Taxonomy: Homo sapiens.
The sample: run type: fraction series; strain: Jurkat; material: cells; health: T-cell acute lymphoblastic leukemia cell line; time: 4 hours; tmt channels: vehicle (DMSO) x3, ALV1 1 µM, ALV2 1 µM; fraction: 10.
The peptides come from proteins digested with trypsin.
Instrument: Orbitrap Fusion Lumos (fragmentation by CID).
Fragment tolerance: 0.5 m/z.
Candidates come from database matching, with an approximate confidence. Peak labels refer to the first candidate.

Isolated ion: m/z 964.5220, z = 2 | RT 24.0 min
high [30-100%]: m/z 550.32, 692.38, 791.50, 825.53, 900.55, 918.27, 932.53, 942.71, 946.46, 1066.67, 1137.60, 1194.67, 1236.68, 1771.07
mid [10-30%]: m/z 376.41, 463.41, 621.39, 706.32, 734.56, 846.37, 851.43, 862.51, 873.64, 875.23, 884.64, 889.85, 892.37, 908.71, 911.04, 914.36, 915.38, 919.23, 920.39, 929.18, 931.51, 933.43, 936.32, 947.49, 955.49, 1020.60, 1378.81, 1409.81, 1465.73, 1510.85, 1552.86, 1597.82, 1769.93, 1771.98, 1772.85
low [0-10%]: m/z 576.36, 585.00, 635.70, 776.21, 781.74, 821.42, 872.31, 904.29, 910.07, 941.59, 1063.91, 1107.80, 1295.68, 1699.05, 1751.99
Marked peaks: 1236.68 = b12, 1066.67 = b10, 1137.60 = b11, 692.38 = y5, 550.32 = y3, 1194.67 = y11, 791.50 = y6, 1020.60 = y9, 621.39 = y4, 463.41 = y2, 1597.82 = y16, 862.51 = y7, 1409.81 = y14, 955.49 = precursor-H2O(2+), 1378.81 = b14, 376.41 = y1, 706.32 = a6, 1465.73 = b15, 1510.85 = y15, 1552.86 = b16, 821.42 = b7, 576.36 = b4
Proposed peptide: [+229.1629]-TSTGSASSSAAVAASSK[+229.1629]
Certainty: 0.99
Modified residues: a TMT 6/10/11-plex tag on the N-terminus and a TMT 6/10/11-plex tag on K17
Chemical formula: C73[13C]8H140N20[15N]2O31
Calculated monoisotopic mass: 1927.0264 Da
Mass error: +1.6 ppm
Intensity explained: 43%
Cleavages seen: 14 of 16
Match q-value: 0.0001
Observed mass: 1927.029 Da
Residues whose order the peaks leave open: S5-A6, S9-A10